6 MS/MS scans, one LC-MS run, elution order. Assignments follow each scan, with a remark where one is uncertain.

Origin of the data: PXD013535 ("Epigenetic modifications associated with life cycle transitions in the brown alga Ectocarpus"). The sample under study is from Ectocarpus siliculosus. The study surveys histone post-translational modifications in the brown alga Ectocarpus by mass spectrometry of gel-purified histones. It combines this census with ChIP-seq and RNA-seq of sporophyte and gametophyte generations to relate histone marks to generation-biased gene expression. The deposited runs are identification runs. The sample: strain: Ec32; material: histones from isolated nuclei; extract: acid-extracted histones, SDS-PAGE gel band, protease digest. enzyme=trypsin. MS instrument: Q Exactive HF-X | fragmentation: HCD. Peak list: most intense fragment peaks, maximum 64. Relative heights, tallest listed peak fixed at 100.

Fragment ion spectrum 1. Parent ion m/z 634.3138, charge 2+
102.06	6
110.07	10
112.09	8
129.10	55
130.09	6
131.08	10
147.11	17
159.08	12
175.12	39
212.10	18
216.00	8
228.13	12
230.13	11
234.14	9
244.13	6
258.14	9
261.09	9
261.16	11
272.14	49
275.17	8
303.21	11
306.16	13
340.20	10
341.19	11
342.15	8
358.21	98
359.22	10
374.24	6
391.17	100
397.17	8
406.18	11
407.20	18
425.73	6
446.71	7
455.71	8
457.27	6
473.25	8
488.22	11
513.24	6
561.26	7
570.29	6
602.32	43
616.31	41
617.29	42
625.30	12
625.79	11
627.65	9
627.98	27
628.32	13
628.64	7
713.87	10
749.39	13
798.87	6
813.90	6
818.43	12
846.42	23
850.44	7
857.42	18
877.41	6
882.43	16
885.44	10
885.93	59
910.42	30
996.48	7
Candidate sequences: {"RN(+0.98)GM(+15.99)PHTVPNK": "strong", "RN(+0.98)GMPH(+15.99)TVPNK": "very weak"}
Peak annotations, assuming the first: {"y3": 358.21, "y1-H2O": 129.10, "b2": 272.14, "precursor-CH4SO++": 602.32, "b8": 910.42, "b8-CH4SO": 846.42, "y1": 147.11, "a8": 882.43, "precursor-H2O++": 625.30, "b7++": 406.18, "precursor-NH3++": 625.79, "y3-NH3": 341.19, "y2": 261.16, "imm. H": 110.07, "y3-H2O": 340.20, "b8++": 455.71, "b7-H2O++": 397.17, "imm. R-NH3": 112.09, "b8-H2O++": 446.71, "y9": 996.48, "b10++": 561.26, "y4": 457.27, "y1-NH3": 130.09, "y2-NH3": 244.13}

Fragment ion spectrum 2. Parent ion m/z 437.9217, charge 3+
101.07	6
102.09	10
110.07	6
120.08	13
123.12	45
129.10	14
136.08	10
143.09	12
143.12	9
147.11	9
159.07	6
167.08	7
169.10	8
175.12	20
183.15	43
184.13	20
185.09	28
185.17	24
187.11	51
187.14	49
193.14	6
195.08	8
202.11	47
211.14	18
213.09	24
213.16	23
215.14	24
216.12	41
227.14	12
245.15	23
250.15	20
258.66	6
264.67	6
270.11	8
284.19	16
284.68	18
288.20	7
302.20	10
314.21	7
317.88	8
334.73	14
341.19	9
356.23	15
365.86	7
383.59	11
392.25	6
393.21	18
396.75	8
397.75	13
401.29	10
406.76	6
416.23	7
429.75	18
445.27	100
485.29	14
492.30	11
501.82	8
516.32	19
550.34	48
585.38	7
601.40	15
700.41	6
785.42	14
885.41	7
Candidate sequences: {"PDPLPPVARPPR": "moderate"}
Peak annotations: {"y8++": 445.27, "y10++": 550.34, "a2": 185.09, "b2": 213.09, "y1": 175.12, "y9++": 501.82, "y7++": 396.75, "b2-H2O": 195.08}

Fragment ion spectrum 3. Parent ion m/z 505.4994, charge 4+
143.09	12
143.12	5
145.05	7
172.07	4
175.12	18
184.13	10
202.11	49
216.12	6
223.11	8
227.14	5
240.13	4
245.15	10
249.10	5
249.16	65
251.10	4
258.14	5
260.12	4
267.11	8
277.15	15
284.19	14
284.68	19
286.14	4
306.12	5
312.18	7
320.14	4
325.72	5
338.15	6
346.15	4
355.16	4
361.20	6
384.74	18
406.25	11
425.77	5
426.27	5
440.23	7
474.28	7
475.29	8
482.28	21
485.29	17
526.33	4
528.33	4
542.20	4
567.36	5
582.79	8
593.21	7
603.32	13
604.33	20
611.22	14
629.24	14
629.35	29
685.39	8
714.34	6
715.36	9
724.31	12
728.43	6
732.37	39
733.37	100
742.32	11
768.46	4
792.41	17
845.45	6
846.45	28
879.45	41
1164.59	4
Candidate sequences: {"EHAM(+15.99)GSILN(+0.98)GISYFGLHR": "strong"}
Peak annotations: {"y7": 879.45, "y5": 629.35, "y4": 482.28, "y1": 175.12, "y6": 792.41, "b6": 629.24, "b6-H2O": 611.22, "b7-H2O": 724.31, "b7": 742.32, "y10++": 582.79, "b2": 267.11, "y7++": 440.23, "y2": 312.18, "b3": 338.15, "b6-H2O++": 306.12, "b2-H2O": 249.10, "int. GSI": 258.14, "int. GSI-H2O": 240.13, "b5": 542.20, "b3-H2O": 320.14, "int. LN(+0.98)G": 286.14}

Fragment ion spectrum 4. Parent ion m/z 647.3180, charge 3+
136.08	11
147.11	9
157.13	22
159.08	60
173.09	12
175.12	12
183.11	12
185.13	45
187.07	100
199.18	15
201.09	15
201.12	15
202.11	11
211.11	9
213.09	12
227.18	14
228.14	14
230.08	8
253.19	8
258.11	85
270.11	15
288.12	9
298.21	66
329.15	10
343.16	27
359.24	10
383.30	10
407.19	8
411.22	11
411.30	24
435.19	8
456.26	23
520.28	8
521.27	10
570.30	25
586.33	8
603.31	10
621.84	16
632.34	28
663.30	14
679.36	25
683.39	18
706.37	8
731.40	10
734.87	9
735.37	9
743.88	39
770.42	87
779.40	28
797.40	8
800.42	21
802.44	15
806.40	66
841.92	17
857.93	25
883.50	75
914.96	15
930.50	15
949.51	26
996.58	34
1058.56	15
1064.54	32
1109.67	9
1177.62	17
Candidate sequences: {"DAAAP(+15.99)SSFLDGLFGGGGEKK": "moderate"}
Peak annotations: {"b2": 187.07, "b3": 258.11, "y16++": 806.40, "a2": 159.08, "y11": 1064.54, "y7": 632.34, "y8": 779.40, "int. AAP(+15.99)S": 343.16, "y10": 949.51, "y17++": 841.92, "y12": 1177.62, "int. P(+15.99)SS-H2O": 270.11, "int. P(+15.99)SSFLD": 663.30, "b4": 329.15, "int. P(+15.99)SS": 288.12, "y1": 147.11, "y14++": 706.37, "y16-H2O++": 797.40, "int. P(+15.99)SSF": 435.19}

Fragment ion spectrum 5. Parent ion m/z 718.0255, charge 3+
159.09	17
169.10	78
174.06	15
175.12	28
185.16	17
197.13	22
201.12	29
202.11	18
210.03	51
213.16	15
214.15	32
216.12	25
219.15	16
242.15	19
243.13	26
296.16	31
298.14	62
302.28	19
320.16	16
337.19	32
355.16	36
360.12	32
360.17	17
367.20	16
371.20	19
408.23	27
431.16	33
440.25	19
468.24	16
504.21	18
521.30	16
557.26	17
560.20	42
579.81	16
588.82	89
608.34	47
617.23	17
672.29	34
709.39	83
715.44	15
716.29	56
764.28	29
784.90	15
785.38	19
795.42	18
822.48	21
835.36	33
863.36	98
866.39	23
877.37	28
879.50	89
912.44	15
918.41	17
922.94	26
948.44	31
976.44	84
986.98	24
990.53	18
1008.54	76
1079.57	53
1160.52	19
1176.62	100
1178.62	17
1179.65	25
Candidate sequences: {"VPM(+15.99)DAEGFLPAEGITSLAW(+3.99)K": "strong"}
Peak annotations: {"y11": 1176.62, "b8": 863.36, "y8": 879.50, "y11++": 588.82, "b9": 976.44, "y6": 709.39, "y2++": 169.10, "y9": 1008.54, "int. PAE": 298.14, "b7": 716.29, "y10": 1079.57, "y5": 608.34, "int. PM(+15.99)DAE": 560.20, "int. PAEG": 355.16, "int. PM(+15.99)DA": 431.16, "a8": 835.36, "y2": 337.19, "int. PM(+15.99)D": 360.12, "y5-NH3++": 296.16, "int. SL": 201.12, "y3": 408.23, "b2": 197.13, "y7": 822.48, "y8++": 440.25, "y9-H2O": 990.53, "imm. W": 159.09, "y2-NH3": 320.16, "int. PAEGI": 468.24, "y4": 521.30, "y11-H2O++": 579.81, "b9-CH4SO": 912.44}

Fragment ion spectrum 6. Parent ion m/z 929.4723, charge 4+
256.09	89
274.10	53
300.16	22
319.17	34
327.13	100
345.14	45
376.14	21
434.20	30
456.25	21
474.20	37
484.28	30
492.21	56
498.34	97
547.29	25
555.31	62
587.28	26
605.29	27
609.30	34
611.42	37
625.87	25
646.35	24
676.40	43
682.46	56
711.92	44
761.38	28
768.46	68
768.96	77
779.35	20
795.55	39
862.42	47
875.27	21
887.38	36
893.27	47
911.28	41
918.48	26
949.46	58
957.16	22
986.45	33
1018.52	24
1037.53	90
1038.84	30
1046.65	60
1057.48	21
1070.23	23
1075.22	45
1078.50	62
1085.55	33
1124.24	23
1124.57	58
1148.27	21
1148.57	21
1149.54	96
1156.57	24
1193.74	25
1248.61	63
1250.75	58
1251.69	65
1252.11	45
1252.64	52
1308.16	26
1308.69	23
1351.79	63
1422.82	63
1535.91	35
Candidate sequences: {"DGTAFLGSVDHIGTC(+71.04)YEDNILATGFGGHLALPILR": "very weak"}
Peak annotations: {"b4-H2O": 327.13, "y4": 498.34, "y29+++": 1037.53, "b3-H2O": 256.09, "y15++ iso1": 768.96, "y15++": 768.46, "y14": 1422.82, "y13": 1351.79, "y10": 1046.65, "y31+++ iso1": 1124.57, "y12": 1250.75, "b5": 492.21, "y6": 682.46, "b3": 274.10, "b4": 345.14, "y30+++": 1075.22, "y14++": 711.92, "y13++": 676.40, "y7": 795.55, "b5-H2O": 474.20, "y5": 611.42, "y15": 1535.91, "b6": 605.29, "b6-H2O": 587.28, "y24++": 1308.16, "y11": 1193.74, "y12++": 625.87, "y28+++": 1018.52, "y31+++": 1124.24, "int. DNIL": 456.25}